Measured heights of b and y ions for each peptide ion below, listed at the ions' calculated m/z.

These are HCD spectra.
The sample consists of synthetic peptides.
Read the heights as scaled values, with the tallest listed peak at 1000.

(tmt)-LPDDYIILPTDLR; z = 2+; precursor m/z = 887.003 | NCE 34
175.119 ... 100 y1,
288.203 ... 1000 y2,
343.254 ... 670 b1,
403.230 ... 20 y3,
440.307 ... 10 b2,
555.334 ... 150 b3,
601.330 ... 110 y5,
670.361 ... 280 b4,
714.414 ... 70 y6,
715.880 ... 10 y12^2,
827.499 ... 60 y7,
833.424 ... 90 b5,
940.583 ... 30 y8,
946.508 ... 140 b6,
1059.592 ... 160 b7,
1103.646 ... 210 y9,
1172.676 ... 170 b8,
1218.673 ... 150 y10,
1333.700 ... 10 y11,
1430.753 ... 430 y12,
1485.804 ... 100 b11,
1598.888 ... 10 b12

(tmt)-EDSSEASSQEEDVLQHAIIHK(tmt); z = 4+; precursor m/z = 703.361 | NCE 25
257.171 ... 130 y2^2,
313.713 ... 50 y3^2,
370.255 ... 30 y4^2,
376.276 ... 300 y1,
474.240 ... 40 b2,
474.303 ... 100 y6^2,
511.298 ... 90 y11^3,
513.335 ... 200 y2,
538.332 ... 110 y7^2,
554.312 ... 80 y12^3,
561.272 ... 50 b3,
594.874 ... 320 y8^2,
596.998 ... 100 y13^3,
626.009 ... 290 y14^3,
626.419 ... 100 y3,
644.409 ... 130 y9^2,
648.304 ... 140 b4,
655.020 ... 230 y15^3,
678.699 ... 120 y16^3,
701.922 ... 540 y10^2,
766.443 ... 820 y11^2,
777.346 ... 550 b5,
830.965 ... 1000 y12^2,
848.383 ... 600 b6,
894.994 ... 320 y13^2,
935.416 ... 390 b7,
938.510 ... 270 y14^2,
982.026 ... 190 y15^2,
1017.544 ... 90 y16^2,
1022.448 ... 180 b8,
1036.466 ... 130 b17^2,
1093.008 ... 100 b18^2,
1149.550 ... 100 b19^2,
1150.506 ... 110 b9

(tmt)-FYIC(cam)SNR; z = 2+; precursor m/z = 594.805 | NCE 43
175.119 ... 850 y1,
289.162 ... 90 y2,
376.194 ... 110 y3,
377.239 ... 700 b1,
536.225 ... 120 y4,
540.302 ... 1000 b2,
649.309 ... 100 y5,
653.386 ... 380 b3,
812.372 ... 130 y6,
813.417 ... 110 b4,
900.449 ... 40 b5

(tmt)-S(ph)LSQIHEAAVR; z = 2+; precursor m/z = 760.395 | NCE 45
175.119 ... 1000 y1,
274.187 ... 110 y2,
341.685 ... 50 y6^2,
345.224 ... 120 y3,
397.169 ... 130 b1,
416.262 ... 700 y4,
488.247 ... 60 b6^2,
545.304 ... 220 y5,
552.768 ... 40 b7^2,
682.363 ... 240 y6,
725.343 ... 70 b4,
795.447 ... 160 y7,
838.427 ... 90 b5,
923.506 ... 50 y8,
1010.538 ... 120 y9,
1123.622 ... 60 y10

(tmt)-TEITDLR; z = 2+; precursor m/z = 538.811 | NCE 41
175.119 ... 530 y1,
288.203 ... 1000 y2,
331.218 ... 70 b1,
460.260 ... 250 b2,
573.345 ... 100 b3,
617.362 ... 40 y5,
674.392 ... 60 b4,
746.404 ... 30 y6,
789.419 ... 350 b5

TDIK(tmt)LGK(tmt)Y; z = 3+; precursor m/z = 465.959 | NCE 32
182.081 ... 50 y1,
217.082 ... 270 b2,
330.166 ... 30 b3,
344.216 ... 90 b4^2,
533.855 ... 660 y5^2,
539.339 ... 240 y2,
590.397 ... 300 y6^2,
596.361 ... 1000 y3,
607.897 ... 50 b7^2,
647.910 ... 100 y7^2,
687.424 ... 260 b4,
709.445 ... 390 y4

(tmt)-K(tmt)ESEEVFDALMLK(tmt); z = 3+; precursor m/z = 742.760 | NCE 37
294.218 ... 30 b1^2,
358.739 ... 70 b2^2,
376.276 ... 640 y1,
402.255 ... 60 b3^2,
466.776 ... 230 b4^2,
489.360 ... 470 y2,
531.298 ... 880 b5^2,
580.832 ... 360 b6^2,
587.428 ... 30 b1,
620.400 ... 430 y3,
654.366 ... 130 b7^2,
711.879 ... 1000 b8^2,
712.389 ... 960 y10^2,
716.471 ... 30 b2,
733.484 ... 170 y4,
747.398 ... 350 b9^2,
803.503 ... 20 b3,
803.940 ... 50 b10^2,
804.521 ... 150 y5,
919.548 ... 110 y6,
932.545 ... 50 b4,
1061.588 ... 120 b5,
1066.617 ... 70 y7,
1160.656 ... 50 b6,
1165.685 ... 20 y8,
1422.752 ... 50 b8,
1423.770 ... 40 y10,
1493.789 ... 20 b9

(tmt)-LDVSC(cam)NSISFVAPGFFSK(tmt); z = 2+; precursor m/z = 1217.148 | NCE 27
343.254 ... 70 b1,
376.276 ... 110 y1,
458.281 ... 230 b2,
463.308 ... 130 y2,
557.350 ... 140 b3,
610.376 ... 110 y3,
644.382 ... 70 b4,
757.445 ... 30 y4,
804.412 ... 40 b5,
814.466 ... 40 y5,
911.519 ... 1000 y6,
918.455 ... 60 b6,
982.556 ... 560 y7,
1005.487 ... 80 b7,
1081.624 ... 150 y8,
1118.571 ... 200 b8,
1205.603 ... 70 b9,
1228.693 ... 60 y9,
1315.725 ... 160 y10,
1352.672 ... 80 b10,
1428.809 ... 40 y11,
1451.740 ... 220 b11,
1515.841 ... 30 y12,
1522.777 ... 280 b12,
1629.884 ... 30 y13

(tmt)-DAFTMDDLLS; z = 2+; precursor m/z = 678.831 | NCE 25
219.134 ... 280 y2,
416.234 ... 30 b2,
563.303 ... 200 b3,
664.350 ... 310 b4,
795.391 ... 100 b5,
910.418 ... 50 b6,
1025.445 ... 1000 b7,
1138.529 ... 490 b8

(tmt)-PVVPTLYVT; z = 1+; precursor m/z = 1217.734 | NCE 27
426.291 ... 180 b2,
525.360 ... 1000 b3,
622.413 ... 10 b4,
693.382 ... 80 y6,
723.460 ... 90 b5,
792.450 ... 20 y7,
836.544 ... 240 b6,
999.608 ... 250 b7,
1098.676 ... 300 b8

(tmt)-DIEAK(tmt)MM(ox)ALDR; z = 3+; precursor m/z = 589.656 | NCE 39
175.119 ... 1000 y1,
290.146 ... 40 y2,
345.197 ... 260 b1,
403.230 ... 20 y3,
458.281 ... 60 b2,
474.267 ... 50 y4,
508.313 ... 240 b5^2,
573.833 ... 160 b6^2,
587.324 ... 110 b3,
590.823 ... 20 y8^2,
647.351 ... 30 b7^2,
658.361 ... 60 b4,
682.870 ... 30 b8^2,
711.886 ... 20 y10^2,
796.925 ... 40 b10^2

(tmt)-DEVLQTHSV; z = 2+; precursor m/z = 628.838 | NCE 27
205.118 ... 40 y2,
342.177 ... 330 y3,
345.197 ... 30 b1,
443.225 ... 150 y4,
474.240 ... 60 b2,
526.782 ... 760 b7^2,
570.298 ... 1000 b8^2,
573.308 ... 110 b3,
684.367 ... 20 y6,
686.392 ... 170 b4,
783.436 ... 10 y7,
814.451 ... 300 b5,
915.498 ... 410 b6,
1052.557 ... 20 b7

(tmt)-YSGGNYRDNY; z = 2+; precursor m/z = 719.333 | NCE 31
182.081 ... 40 y1,
296.124 ... 50 y2,
393.234 ... 430 b1,
411.151 ... 20 y3,
480.266 ... 200 b2,
514.262 ... 340 b7^2,
537.287 ... 120 b3,
567.252 ... 50 y4,
571.775 ... 1000 b8^2,
594.308 ... 140 b4,
628.797 ... 470 b9^2,
708.351 ... 630 b5,
730.315 ... 90 y5,
871.415 ... 300 b6,
901.380 ... 60 y7,
958.401 ... 220 y8,
1045.433 ... 660 y9

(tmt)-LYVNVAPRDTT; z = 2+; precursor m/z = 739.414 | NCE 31
120.066 ... 60 y1,
221.113 ... 30 y2,
343.254 ... 1000 b1,
506.318 ... 570 b2,
571.848 ... 300 b8^2,
589.294 ... 310 y5,
605.386 ... 290 b3,
629.361 ... 760 b9^2,
660.331 ... 220 y6,
679.885 ... 300 b10^2,
719.429 ... 500 b4,
759.400 ... 140 y7,
818.497 ... 410 b5,
873.442 ... 320 y8,
889.534 ... 690 b6,
972.511 ... 310 y9,
1135.574 ... 540 y10